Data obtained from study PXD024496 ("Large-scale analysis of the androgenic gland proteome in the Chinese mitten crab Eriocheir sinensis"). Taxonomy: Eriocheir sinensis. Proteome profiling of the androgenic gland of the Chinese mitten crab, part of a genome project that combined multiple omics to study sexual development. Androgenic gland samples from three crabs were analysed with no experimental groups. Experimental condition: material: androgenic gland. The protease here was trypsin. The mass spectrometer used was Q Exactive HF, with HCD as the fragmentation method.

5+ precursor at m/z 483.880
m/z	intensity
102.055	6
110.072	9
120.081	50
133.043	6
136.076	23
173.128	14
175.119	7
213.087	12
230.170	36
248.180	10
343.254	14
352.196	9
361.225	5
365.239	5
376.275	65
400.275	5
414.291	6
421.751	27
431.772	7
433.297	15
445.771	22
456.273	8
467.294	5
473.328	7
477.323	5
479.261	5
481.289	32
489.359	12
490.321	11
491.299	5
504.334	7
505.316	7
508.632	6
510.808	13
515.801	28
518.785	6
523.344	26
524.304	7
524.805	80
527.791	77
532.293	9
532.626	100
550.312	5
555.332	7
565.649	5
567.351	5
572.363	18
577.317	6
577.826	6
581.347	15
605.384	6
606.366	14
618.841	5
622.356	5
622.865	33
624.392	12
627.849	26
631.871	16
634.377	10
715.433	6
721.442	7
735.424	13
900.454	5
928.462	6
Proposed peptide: (+229.16)-K(+229.16)SSEASITVPDVPTFK(+229.16) with a sodium ion in place of a proton (+21.982 Da) (unlocalised)
Confidence: 0.90
Measured neutral mass: 2414.364 Da
Assignments:
imm E 102.055
imm F 120.081
cleaved tag 230.170
y4^2 361.225
y1 376.275
b4^2 445.771
y6^2 479.261
b5^2 481.289
b6-H2O^2 515.801
y7-H2O^2 518.785
y2 523.344
b6^2 524.805
y7^2 527.791
b7^2 581.347
y9-H2O^2 618.841
b8-H2O^2 622.865
y3 624.392
y9^2 627.849
b8^2 631.871
y4 721.442